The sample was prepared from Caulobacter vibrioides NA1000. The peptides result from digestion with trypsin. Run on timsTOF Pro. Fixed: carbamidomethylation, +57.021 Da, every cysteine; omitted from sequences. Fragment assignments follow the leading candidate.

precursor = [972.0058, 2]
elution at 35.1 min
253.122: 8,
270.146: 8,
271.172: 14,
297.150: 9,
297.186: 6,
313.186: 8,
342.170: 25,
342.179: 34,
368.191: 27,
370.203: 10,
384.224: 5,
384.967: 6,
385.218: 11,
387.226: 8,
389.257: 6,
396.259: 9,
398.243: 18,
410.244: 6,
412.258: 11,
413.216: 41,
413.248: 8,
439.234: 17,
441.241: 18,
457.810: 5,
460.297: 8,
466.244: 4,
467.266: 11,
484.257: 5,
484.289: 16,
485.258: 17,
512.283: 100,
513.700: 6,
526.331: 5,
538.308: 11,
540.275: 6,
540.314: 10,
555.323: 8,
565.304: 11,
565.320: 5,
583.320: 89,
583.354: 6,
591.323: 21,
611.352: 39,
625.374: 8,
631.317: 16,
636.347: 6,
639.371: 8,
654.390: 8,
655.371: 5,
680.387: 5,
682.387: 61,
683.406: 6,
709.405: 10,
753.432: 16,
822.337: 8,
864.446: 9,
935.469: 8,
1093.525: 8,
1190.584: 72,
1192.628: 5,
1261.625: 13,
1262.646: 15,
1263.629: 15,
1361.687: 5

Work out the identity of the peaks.
* 389.257 = y(3) +TIR
* 460.297 = y(4) +A
* 591.323 = y(5) +M
* 935.469 = y(9)
* 1093.525 = y(11) +GT
* 1190.584 = y(12) +P
* 1261.625 = y(13) +A
* 631.317 = y(13)^2+
* 342.179 = b(5)
* 413.216 = b(6) +A
* 512.283 = b(7) +V
* 583.320 = b(8) +A
* 682.387 = b(9) +V
* 753.432 = b(10) +A
* 271.172 = y(2)-17
* 565.304 = b(8)-18
* 385.218 = a(6)
* 484.289 = a(7)
* 555.323 = a(8)
* 313.186 = internal AAAV

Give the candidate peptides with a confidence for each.
AAGAAAVAVAPGTASADMATIR (99%)